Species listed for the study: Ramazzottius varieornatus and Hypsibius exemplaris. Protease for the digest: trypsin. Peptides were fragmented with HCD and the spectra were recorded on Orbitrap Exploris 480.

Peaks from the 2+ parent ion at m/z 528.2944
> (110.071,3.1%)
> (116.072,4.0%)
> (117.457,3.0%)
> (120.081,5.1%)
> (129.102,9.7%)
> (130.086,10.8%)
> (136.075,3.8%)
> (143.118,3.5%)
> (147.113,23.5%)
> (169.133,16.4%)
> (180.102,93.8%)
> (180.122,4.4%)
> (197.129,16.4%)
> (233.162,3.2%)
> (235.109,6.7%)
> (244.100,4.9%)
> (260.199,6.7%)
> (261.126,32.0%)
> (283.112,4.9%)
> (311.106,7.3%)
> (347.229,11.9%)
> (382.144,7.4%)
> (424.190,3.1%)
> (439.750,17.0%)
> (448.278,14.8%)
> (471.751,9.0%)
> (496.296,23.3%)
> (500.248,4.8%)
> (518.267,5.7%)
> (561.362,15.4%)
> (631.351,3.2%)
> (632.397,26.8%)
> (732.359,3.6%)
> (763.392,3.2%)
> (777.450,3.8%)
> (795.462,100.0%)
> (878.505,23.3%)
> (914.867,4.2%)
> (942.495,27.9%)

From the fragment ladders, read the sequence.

The precursor at m/z 528.2944 with charge 2+ has a neutral mass of 1054.574 Da.

In the y series, reading runs from the C-terminus and begins at water plus a proton (19.018):
y1 147.113: +128.095 = K
y2 260.199: +113.086 = L/I
y3 347.229: +87.030 = S
y4 448.278: +101.049 = T
y5 561.362: +113.084 = L/I
y6 632.397: +71.035 = A
y7 795.462: +163.065 = Y
y8 942.495: +147.033 = M(+15.99)
The whole peptide (MH+) lies 113.09 above the last y ion, matching L/I

Stepping through the b ions from the N-terminus, beginning from a proton (1.007):
b2 261.126: +260.119 = possibly L/I + M(+15.99), or P + Y (order not shown)
b3 424.190: +163.064 = Y

Matched peptide: IM[Oxidation]YALTSIK. Calculated mass: 1054.573 Da. The masses do not tell L from I, so that choice is not read from the ladders.

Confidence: 0.99
Peak labels: 147.113 y1; 260.199 y2; 347.229 y3; 448.278 y4; 561.362 y5; 632.397 y6; 795.462 y7; 942.495 y8; 471.751 y8++; 261.126 b2; 424.190 b3; 129.102 y1-H2O; 130.086 y1-NH3; 777.450 y7-H2O; 878.505 y8-CH4SO; 439.750 y8-CH4SO++; 197.129 b2-CH4SO; 496.296 precursor-CH4SO++; 235.109 int(YA); 283.112 int(M[Oxidation]Y-CO); 311.106 int(M[Oxidation]Y); 382.144 int(M[Oxidation]YA); 136.075 Y immonium